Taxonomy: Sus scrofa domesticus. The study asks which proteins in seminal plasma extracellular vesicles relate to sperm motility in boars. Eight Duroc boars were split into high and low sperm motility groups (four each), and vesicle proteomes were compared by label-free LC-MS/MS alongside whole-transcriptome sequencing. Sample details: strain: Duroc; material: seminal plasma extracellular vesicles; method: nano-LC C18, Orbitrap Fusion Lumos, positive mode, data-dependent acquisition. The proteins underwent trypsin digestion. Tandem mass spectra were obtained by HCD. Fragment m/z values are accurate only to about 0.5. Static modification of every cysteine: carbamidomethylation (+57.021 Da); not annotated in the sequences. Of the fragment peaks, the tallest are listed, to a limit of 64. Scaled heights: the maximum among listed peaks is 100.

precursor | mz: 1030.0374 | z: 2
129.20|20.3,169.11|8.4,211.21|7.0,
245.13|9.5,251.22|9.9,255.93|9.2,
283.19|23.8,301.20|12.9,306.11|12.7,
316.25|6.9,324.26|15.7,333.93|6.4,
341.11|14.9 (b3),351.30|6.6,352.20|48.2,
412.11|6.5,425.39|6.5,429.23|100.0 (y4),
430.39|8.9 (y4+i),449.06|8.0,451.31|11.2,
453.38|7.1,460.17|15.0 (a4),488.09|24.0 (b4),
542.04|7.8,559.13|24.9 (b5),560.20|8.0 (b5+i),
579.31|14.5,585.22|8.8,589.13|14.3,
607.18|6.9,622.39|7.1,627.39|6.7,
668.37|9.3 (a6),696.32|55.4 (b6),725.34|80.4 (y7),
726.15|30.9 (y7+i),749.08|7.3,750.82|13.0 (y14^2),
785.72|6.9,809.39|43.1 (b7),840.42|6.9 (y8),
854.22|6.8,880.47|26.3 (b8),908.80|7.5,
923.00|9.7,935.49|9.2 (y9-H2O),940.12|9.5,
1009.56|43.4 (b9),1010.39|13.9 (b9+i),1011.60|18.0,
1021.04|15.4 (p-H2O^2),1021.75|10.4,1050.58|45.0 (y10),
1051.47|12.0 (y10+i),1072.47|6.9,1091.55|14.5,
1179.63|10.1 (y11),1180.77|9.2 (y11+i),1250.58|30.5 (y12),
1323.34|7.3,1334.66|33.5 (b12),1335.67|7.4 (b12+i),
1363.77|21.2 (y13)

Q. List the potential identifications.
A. (+42.01)-SNPFAHLAEPLDPAQPGKK
Confidence: 0.99